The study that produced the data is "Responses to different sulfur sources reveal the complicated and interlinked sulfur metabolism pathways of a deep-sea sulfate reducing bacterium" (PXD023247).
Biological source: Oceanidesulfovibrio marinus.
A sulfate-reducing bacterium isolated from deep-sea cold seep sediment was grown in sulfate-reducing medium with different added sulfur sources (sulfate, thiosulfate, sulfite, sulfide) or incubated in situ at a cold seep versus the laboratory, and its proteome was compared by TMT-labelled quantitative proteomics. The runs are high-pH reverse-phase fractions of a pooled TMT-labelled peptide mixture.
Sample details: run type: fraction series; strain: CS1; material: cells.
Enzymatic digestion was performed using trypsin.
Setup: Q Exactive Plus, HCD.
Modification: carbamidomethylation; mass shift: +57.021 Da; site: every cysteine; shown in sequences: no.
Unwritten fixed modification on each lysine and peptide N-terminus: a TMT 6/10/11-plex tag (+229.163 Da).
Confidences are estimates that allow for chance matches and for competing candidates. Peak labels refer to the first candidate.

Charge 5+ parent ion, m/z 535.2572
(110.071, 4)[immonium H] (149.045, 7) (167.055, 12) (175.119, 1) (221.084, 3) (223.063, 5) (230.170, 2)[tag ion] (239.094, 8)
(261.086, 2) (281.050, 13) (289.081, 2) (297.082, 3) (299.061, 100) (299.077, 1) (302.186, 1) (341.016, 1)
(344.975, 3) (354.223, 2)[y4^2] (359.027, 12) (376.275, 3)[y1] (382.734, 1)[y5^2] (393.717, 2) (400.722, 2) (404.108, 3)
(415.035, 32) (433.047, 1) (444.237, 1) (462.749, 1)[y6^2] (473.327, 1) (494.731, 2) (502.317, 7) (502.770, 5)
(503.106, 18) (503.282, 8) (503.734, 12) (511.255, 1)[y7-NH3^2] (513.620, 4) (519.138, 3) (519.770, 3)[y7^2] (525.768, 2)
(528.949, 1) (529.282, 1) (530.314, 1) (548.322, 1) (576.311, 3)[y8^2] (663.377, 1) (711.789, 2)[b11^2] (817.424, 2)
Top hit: EHNYCCSAGGGVINCGPPHK
Confidence: good
Chemical formula: C106[13C]8H176N32[15N]2O34S3
Bonds covered: 7 of 19
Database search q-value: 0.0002
From protein: (Fe-S)-binding protein (DQK91_09065, A0A6P1ZGE9)
Order not fixed by the main ion series: E1-G11, P17-H19